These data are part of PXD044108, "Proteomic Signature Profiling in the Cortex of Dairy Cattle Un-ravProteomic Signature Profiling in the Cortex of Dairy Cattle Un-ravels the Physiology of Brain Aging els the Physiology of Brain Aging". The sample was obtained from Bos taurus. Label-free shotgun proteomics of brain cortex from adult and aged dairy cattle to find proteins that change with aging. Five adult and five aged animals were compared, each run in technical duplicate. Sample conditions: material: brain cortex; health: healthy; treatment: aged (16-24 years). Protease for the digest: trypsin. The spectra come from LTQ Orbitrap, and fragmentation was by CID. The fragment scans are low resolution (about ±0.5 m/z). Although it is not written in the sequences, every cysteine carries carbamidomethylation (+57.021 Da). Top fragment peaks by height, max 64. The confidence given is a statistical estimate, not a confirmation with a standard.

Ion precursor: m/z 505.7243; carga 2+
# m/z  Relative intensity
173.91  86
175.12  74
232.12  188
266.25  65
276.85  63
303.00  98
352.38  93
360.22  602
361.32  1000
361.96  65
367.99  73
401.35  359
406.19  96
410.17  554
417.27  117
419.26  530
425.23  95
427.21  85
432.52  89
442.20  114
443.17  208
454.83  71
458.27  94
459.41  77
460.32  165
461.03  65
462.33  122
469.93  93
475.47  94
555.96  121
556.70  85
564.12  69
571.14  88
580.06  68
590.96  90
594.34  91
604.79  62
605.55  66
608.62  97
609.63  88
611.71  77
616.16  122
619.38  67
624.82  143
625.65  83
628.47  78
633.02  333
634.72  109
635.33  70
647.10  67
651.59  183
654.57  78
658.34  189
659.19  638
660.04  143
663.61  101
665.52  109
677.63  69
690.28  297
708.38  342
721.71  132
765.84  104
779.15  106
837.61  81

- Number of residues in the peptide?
  10 residues in total.

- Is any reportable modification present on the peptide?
  Yes: acetylation on the N-terminus.

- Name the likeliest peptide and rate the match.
  (ac)-MEGGSFGAGR
Assignment confidence: 99%
Also possible: nothing close

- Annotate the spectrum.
  360.22 b3+ or y4+
419.26 y9++
708.38 y8+ or b7+
690.28 b7-H2O+ or y8-H2O+
232.12 y2+
651.59 y7+
417.27 b4+
303.00 b2+ or y3+
594.34 y6+
837.61 y9+